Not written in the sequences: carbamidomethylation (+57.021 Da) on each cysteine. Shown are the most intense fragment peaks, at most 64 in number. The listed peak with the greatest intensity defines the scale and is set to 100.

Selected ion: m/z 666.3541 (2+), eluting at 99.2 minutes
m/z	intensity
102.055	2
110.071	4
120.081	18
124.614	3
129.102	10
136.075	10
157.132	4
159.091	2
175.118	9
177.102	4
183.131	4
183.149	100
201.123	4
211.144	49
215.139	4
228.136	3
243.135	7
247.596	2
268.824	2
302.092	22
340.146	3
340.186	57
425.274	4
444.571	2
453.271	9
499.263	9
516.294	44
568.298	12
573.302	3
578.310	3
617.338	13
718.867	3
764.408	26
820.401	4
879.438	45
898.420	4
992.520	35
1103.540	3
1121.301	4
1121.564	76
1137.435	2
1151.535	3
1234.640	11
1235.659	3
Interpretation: PIEIDFTPPFR (firm)
Mods: none; Theoretical neutral mass: 1330.6921 Da; Mass error: +1.1 ppm; Explained intensity: 83%; Bonds covered: 8 of 10; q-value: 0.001; Cleavage: one end was not made by the enzyme; Residues whose order the peaks leave open: P8-F10
Explained peaks:
102.055 → imm E
120.081 → imm F
175.118 → y1
183.149 → a2
211.144 → b2
215.139 → internal IE-CO
243.135 → internal IE
340.186 → b3
425.274 → a4
453.271 → b4
499.263 → y4-NH3
516.294 → y4
568.298 → b5
617.338 → y5
764.408 → y6
879.438 → y7
992.520 → y8
1103.540 → y9-H2O
1121.564 → y9
1234.640 → y10

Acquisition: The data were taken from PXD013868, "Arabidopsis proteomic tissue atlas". The sample was sourced from Arabidopsis thaliana. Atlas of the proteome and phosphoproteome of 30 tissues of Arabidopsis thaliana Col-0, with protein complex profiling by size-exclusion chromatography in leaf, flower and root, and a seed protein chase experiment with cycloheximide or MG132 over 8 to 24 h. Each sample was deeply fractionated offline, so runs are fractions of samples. Enzyme: trypsin. The peptide ions were fragmented by HCD; the mass spectrometer was Q Exactive HF.